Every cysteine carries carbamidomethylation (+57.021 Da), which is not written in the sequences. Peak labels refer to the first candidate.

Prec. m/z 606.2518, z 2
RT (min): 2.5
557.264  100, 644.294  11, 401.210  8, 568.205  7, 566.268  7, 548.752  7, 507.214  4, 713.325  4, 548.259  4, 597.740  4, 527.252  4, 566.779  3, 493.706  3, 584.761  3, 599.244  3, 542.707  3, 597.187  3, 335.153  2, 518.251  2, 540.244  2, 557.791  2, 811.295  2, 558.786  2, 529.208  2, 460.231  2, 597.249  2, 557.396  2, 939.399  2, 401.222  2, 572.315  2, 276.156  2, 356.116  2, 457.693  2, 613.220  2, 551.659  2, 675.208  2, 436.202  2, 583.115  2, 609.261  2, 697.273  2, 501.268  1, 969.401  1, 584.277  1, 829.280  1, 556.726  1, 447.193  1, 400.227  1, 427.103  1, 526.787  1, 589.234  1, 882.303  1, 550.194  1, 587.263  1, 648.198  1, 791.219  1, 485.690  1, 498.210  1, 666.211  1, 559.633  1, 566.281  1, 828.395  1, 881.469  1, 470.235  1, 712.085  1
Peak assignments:
400.227 b3
401.210 y3
470.235 y4-H3PO4
550.194 y4-H2O
557.264 parent-H3PO4++
568.205 y4
597.249 parent-H2O++
597.740 parent-NH3++
644.294 b5
666.211 y5-NH3
811.295 b6
Ranking:
  KDREDS[Phospho]PER - 0.95
Chemical formula: C44H75N16O22P | Calculated monoisotopic mass: 1210.4979 Da | Precursor mass error: -7.3 ppm | Explained intensity: 55% | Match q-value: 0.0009 | Precursor neutral mass: 1210.489 Da | Order not fixed by the main ion series: K1-R3, E4-D5, P7-R9

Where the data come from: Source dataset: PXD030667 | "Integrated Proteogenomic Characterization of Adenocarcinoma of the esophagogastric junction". The analysed material came from Homo sapiens. The proteins were cleaved with trypsin. The instrument in this experiment was autoflex.